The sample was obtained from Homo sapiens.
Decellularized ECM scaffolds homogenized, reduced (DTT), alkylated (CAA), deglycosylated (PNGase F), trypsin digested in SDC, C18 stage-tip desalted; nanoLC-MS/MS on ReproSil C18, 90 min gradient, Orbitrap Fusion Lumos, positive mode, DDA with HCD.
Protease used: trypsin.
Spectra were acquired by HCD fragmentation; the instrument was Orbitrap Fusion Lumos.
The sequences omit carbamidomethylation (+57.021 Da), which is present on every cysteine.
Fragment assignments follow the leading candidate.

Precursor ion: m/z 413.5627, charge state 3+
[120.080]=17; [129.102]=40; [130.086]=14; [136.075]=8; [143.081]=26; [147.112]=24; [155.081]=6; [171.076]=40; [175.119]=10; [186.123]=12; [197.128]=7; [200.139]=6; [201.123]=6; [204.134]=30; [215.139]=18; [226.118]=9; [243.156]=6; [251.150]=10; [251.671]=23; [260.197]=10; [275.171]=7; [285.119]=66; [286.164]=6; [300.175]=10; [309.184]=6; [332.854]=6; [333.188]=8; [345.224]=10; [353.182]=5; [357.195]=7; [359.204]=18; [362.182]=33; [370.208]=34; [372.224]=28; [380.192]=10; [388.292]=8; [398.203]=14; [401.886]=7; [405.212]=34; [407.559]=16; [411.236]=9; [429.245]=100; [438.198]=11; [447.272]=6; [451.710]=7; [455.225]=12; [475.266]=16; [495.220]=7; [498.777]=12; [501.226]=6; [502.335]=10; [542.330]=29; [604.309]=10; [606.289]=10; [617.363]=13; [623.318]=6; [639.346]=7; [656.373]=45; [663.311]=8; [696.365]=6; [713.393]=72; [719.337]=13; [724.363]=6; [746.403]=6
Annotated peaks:
| m/z | ion |
|---|---|
| 147.112 | y1 |
| 260.197 | y2 |
| 388.292 | y3 |
| 502.335 | y4 |
| 251.671 | y4(2+) |
| 617.363 | y5 |
| 309.184 | y5(2+) |
| 746.403 | y6 |
| 498.777 | y8(2+) |
| 332.854 | y8(3+) |
| 380.192 | b3 |
| 129.102 | y1-H2O |
| 130.086 | y1-NH3 |
| 243.156 | y4-NH3(2+) |
| 362.182 | b3-H2O |
| 475.266 | b4-H2O |
| 604.309 | b5-H2O |
| 719.337 | b6-H2O |
| 215.139 | a2 |
| 407.559 | precursor-H2O(3+) |
| 495.220 | HLEN[Deamidated] internal |
Sequence: EIHLEN[Deamidated]NKLK (prob. 0.98)
Elemental formula: C54H91N15O18; Calculated monoisotopic mass: 1237.6667 Da; Precursor mass error: -0.3 ppm; Intensity explained: 28%; Protein: Asporin (ASPN, Q9BXN1); Location: 293-302; Species: Homo sapiens; Residues the ladder does not order: E1-I2